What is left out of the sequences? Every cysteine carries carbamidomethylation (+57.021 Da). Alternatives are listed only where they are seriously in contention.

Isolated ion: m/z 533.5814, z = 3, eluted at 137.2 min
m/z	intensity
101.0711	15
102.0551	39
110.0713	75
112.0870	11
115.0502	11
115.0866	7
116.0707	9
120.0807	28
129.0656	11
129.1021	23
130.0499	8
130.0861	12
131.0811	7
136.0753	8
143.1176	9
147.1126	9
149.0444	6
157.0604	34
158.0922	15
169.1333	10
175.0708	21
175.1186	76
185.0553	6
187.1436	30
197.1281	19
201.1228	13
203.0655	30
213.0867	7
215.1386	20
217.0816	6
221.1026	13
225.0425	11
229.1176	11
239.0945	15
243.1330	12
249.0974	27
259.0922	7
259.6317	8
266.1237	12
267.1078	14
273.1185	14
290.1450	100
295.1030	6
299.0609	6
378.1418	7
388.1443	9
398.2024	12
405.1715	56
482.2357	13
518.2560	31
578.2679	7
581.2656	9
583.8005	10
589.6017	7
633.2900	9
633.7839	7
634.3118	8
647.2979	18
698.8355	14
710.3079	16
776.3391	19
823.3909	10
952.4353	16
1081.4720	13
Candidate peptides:
1. SDIQHELEELN(+0.98)DR (0.99)
Mods: deamidation on N11 | Monoisotopic mass: 1597.7220 Da | Precursor error: +0.2 ppm | Explained intensity: 68% | Measured neutral mass: 1597.722 Da | Order not shown by the fragments: S1-D2, I3-Q4
Ion assignments: 290.1450: y2 | 175.1186: y1 | 110.0713: H immonium | 405.1715: y3 | 102.0551: E immonium | 518.2560: y4 | 203.0655: b2 | 249.0974: int(HE-H2O) | 175.0708: a2 | 215.1386: int(EL-CO) | 776.3391: y6 | 647.2979: y5 | 710.3079: b6 | 952.4353: b8 | 101.0711: Q immonium | 158.0922: y1-NH3 | 267.1078: int(HE) | 698.8355: y11++ | 273.1185: y2-NH3 | 1081.4720: b9 | 201.1228: int(DI-CO) | 266.1237: int(QH) | 243.1330: int(EL) | 229.1176: int(DI) | 112.0870: R-NH3 immonium | 823.3909: b7 | 581.2656: b5 | 388.1443: y3-NH3 | 633.2900: y10-H2O++ | 259.6317: y4++ | 633.7839: y10-NH3++ | 259.0922: int(EE) | 578.2679: y9++ | 185.0553: b2-H2O

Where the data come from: The sample was sourced from Brugia malayi. Recorded for this sample: material: whole worms; time: adult male; treatment: PNGase F deglycosylation in 18O water; extract: total tryptic peptides (no enrichment). The protein sample was treated with trypsin for digestion. Measurements were performed with Q Exactive as the instrument.